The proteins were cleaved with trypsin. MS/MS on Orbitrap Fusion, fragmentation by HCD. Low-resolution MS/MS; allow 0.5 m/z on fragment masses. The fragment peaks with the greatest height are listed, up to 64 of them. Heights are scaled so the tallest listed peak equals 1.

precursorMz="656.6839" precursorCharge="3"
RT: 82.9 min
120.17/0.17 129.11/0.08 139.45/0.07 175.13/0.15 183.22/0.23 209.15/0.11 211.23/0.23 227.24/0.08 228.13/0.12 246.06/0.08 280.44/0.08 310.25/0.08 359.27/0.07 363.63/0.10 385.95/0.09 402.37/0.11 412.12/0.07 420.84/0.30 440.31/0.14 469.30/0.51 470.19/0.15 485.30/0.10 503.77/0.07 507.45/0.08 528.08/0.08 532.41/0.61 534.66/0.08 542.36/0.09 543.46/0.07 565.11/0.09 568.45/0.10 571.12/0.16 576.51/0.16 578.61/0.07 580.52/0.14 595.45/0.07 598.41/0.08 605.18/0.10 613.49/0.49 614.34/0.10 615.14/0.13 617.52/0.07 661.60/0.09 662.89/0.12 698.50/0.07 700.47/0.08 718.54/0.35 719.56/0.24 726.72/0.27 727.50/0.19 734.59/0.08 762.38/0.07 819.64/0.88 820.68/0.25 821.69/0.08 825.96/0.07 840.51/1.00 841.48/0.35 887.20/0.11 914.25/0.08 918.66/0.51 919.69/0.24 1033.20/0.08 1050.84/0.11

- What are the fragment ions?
  Imm-F = 120.17 | y1 = 175.13 | b2 = 209.15 | b3 = 280.44 | b8^2 = 420.84 | b9^2 = 469.30 | y9-18^2 = 507.45 | y4 = 532.41 | b5 = 542.36 | y10^2 = 565.11 | b6-18 = 595.45 | b6 = 613.49 | b6+i = 614.34 | y5 = 661.60 | a7 = 698.50 | y6-18 = 700.47 | y6 = 718.54 | y7 = 819.64 | y7+i = 820.68 | b8 = 840.51 | b8+i = 841.48 | y8 = 918.66 | y8+i = 919.69 | b10 = 1050.84

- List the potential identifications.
  1. AHADFALNPLVTGEPFIR (0.99)

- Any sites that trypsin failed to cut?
  There are none.